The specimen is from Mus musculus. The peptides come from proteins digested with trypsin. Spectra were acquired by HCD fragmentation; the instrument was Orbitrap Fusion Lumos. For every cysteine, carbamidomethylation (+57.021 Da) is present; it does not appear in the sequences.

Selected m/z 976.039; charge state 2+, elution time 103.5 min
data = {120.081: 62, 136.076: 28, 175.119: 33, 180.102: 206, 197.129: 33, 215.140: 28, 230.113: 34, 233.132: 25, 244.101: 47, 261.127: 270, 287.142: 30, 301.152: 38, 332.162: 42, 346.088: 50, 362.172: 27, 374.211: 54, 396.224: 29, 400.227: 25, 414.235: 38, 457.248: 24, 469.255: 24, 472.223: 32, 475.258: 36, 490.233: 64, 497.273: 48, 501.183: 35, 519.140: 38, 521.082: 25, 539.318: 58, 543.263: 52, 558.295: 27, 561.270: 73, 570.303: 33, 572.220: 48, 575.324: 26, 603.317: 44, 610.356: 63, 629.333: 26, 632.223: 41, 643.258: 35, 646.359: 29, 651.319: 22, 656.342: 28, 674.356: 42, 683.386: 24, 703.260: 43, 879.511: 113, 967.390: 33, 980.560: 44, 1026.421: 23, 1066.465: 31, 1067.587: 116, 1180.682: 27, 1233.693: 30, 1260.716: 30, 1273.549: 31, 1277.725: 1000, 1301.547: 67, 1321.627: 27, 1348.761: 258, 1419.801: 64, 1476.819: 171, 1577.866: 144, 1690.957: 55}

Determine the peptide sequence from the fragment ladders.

Neutral mass 1950.063 Da (precursor m/z 976.039, 2+).

y ions: C-terminus first, starting mass water plus a proton (19.018):
y1 175.119: +156.101 = R
y3 469.255: +294.136 = a mass that would fit F + F
y4 570.303: +101.048 = T
y5 683.386: +113.083 = L/I
y7 879.511: +196.125 = a gap that may be P + V (this step gives no order)
y8 980.560: +101.049 = T
y9 1067.587: +87.027 = S
y10 1180.682: +113.095 = L/I
y11 1277.725: +97.043 = P
y12 1348.761: +71.036 = A
y13 1419.801: +71.040 = A
y14 1476.819: +57.018 = G
y15 1577.866: +101.047 = T
y16 1690.957: +113.091 = L/I
Last y -> MH+ (whole peptide): 260.11 = a gap that may be L/I + M(+15.99), or P + Y (this step gives no order)

b series, reading in from the N-terminus, initial value a proton (1.007):
b2 261.127: +260.120 = a gap that may be L/I + M(+15.99), or P + Y (this step gives no order)
b3 374.211: +113.084 = L/I
b4 475.258: +101.047 = T
b(n) 603.317: +128.059 = a gap that may be Q, or A + G (this step gives no order)
b(n) 674.356: +71.039 = A

Putting the steps together: (260.120 Da)LTGAAPLST(196.125 Da)LT(294.136 Da)R. This is not a full sequence. I and L are not distinguished.

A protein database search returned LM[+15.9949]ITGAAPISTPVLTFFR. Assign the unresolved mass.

260.120 Da is LM[+15.9949], whose residues add up to 260.119.
196.125 Da is PV, whose residues add up to 196.121.
294.136 Da is FF, whose residues add up to 294.137.
Total: 1950.065 Da calculated, 1950.063 Da from the precursor.

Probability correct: 99%
Ions assigned:
y1 +R	175.119
y3 +FF	469.255
y4 +T	570.303
y5 +L	683.386
y7 +PV	879.511
y8 +T	980.560
y9 +S	1067.587
y10 +I	1180.682
y11 +P	1277.725
y12 +A	1348.761
y13 +A	1419.801
y14 +G	1476.819
y15 +T	1577.866
y16 +I	1690.957
b2 +LM[+15.9949]	261.127
b3 +I	374.211
b4 +T	475.258
b6 +GA	603.317
b7 +A	674.356
b2-CH4SO	197.129
b4-H2O	457.248
b6-CH4SO	539.318
b7-CH4SO	610.356
b7-H2O	656.342
a2	233.132
a6	575.324
a7	646.359
int IT	215.140
int TGA	230.113
int TGAA	301.152
int M[+15.9949]IT	362.172
immonium F	120.081